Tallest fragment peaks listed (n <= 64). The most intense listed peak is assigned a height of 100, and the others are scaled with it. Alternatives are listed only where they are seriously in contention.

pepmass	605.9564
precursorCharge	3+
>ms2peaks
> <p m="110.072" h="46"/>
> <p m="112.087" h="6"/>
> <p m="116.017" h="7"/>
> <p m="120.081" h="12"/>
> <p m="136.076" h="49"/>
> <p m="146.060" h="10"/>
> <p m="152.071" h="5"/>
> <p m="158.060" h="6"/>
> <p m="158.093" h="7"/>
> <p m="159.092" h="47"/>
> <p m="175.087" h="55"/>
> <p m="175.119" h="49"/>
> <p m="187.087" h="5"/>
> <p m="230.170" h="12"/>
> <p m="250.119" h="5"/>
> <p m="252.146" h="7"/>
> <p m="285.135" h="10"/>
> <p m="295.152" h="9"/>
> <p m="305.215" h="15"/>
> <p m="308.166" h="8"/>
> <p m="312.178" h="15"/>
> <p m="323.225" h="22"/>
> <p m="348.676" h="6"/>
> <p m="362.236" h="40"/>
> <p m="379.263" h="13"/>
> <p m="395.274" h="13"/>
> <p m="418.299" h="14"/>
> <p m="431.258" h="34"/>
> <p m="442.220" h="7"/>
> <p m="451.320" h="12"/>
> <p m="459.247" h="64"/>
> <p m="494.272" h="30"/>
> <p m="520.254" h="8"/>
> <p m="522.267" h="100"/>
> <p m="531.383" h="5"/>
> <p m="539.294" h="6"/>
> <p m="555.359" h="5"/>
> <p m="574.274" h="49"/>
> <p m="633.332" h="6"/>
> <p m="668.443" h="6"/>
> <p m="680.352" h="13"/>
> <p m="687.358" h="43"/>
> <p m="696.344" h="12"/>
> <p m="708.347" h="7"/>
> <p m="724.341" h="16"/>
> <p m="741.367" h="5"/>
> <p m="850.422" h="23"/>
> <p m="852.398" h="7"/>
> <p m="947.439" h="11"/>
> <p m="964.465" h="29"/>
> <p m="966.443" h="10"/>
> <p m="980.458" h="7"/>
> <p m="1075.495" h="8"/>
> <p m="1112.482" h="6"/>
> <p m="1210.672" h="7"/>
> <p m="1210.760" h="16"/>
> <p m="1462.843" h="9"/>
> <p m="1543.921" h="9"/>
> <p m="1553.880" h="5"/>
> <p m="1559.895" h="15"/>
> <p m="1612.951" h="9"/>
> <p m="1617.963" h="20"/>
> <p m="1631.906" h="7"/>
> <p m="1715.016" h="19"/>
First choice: (+304.21)-GC(+57.02)W(+15.99)QNYLDFHR
Probability: 75%
Close rivals: none of these, 25%
Observed mass: 1814.847 Da
Explained peaks: 110.072 [imm. H] | 112.087 [imm. R-NH3] | 120.081 [imm. F] | 136.076 [imm. Y] | 158.093 [y1-NH3] | 159.092 [imm. W] | 175.119 [y1] | 285.135 [int FH] | 295.152 [y2-NH3] | 305.215 [intact tag] | 312.178 [y2] | 362.236 [b1] | 442.220 [y3-NH3] | 459.247 [y3] | 494.272 [a2] | 522.267 [b2] | 574.274 [y4] | 687.358 [y5] | 696.344 [a3] | 724.341 [b3] | 850.422 [y6] | 852.398 [b4] | 947.439 [y7-NH3] | 964.465 [y7] | 966.443 [b5] | 1075.495 [y8-NH3] | 1112.482 [b6-NH3]

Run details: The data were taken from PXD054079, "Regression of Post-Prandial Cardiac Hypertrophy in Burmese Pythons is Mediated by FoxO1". The sample derives from Python bivittatus. Recorded for this sample: material: heart ventricle tissue; mixed: pooled feeding timepoints (TMT multiplex). Protease: trypsin. Instrument of acquisition: Q Exactive HF-X. Peaks come from MaxQuant's processed lists, in which most multiply charged fragments are given as 1+.